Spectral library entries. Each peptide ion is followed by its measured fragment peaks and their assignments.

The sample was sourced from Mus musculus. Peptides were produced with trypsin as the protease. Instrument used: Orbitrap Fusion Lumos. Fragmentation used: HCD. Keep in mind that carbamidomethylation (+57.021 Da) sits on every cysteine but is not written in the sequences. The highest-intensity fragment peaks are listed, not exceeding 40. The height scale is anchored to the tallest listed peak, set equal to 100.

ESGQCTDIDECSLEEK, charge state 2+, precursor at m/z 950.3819
(178.271,37)
(186.088,28) = int(GQ)
(191.173,13)
(255.110,13) = int(SGQ-H2O)
(258.145,14) = y2-H2O
(273.119,34) = int(SGQ)
(276.155,19) = y2
(377.113,15) = int(CTD)
(384.151,48) = b4-H2O
(384.411,13)
(387.189,25) = y3-H2O
(401.177,23)
(405.200,17) = y3
(542.101,14)
(605.318,24) = y5
(743.240,18)
(765.345,29) = y6
(894.392,26) = y7
(1009.409,100) = y8
(1062.892,16)
(1122.501,46) = y9
(1153.568,19)
(1237.517,83) = y10
(1238.535,28)
(1338.586,75) = y11
(1436.110,15)
(1498.592,58) = y12
(1499.577,24)
Conf.: almost certain

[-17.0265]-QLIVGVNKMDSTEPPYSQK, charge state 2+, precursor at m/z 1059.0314
(126.933,6)
(129.102,10) = y1-H2O
(147.113,8) = y1
(150.254,7)
(178.266,62)
(210.025,10)
(225.827,8)
(237.598,8)
(275.172,8) = y2
(338.209,21) = b3
(362.203,17) = y3
(432.281,9)
(437.277,20) = b4
(443.195,12)
(494.299,28) = b5
(514.227,17)
(702.366,9)
(719.371,100) = y6
(840.889,9) = y15++
(1016.608,14)
(1036.522,16)
(1042.539,12)
(1081.565,11) = b10
(1282.572,14) = y11
(1524.698,24) = y13
(1578.060,11)
Conf.: almost certain